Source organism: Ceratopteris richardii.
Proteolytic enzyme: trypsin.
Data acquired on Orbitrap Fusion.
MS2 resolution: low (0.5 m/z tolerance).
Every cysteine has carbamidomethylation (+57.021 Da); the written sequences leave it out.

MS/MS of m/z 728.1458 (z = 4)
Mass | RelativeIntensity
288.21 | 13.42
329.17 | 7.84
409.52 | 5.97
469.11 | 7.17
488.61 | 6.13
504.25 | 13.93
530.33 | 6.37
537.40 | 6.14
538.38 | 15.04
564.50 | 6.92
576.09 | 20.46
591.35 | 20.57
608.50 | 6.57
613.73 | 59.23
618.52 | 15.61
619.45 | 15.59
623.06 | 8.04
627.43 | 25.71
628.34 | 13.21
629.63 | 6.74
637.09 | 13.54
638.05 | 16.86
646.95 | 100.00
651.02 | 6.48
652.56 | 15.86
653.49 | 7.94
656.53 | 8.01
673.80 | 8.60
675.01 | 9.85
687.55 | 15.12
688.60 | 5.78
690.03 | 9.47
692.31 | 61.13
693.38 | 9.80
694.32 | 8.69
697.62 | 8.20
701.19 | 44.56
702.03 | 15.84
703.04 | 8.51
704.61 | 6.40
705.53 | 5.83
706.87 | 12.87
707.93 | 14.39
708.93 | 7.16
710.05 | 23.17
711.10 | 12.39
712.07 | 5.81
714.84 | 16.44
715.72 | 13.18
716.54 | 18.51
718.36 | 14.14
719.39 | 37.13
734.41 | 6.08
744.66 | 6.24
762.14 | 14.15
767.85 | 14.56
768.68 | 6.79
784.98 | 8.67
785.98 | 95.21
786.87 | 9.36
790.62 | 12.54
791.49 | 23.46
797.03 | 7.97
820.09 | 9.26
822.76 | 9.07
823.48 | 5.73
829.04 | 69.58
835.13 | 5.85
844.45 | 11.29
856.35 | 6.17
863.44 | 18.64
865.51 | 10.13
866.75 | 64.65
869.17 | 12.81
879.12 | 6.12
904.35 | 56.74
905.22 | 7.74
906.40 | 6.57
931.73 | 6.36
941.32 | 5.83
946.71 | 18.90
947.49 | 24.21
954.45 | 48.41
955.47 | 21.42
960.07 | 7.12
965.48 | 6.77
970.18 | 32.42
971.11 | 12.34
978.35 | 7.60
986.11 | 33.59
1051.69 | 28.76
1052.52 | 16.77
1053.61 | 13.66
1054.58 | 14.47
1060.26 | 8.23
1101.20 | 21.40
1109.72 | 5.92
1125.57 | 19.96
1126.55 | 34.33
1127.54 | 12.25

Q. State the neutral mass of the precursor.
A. Neutral mass = 4 × (m/z − 1.00728) = 2908.554 Da.

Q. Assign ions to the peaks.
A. y2 at 288.21; y4 at 504.25; b5-H2O at 537.40; y5 at 591.35; y6 at 692.31; y6 isotope at 693.38; y20+++ at 785.98; y7 at 791.49; y14++ at 823.48; y21+++ at 829.04; y22+++ at 866.75; y23+++ at 904.35; y8 or b8 at 954.45; b18++ at 1060.26; b19++ at 1109.72

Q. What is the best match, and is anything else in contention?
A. QAILEWGRPVNQITHLVYVTSSEIR
How sure: 0.99
Other candidates: none in contention

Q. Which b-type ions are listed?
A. b18 and b19.

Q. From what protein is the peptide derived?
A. Chalcone synthase (KP509_37G035600, A0A8T2Q6T4), residues 135 to 159.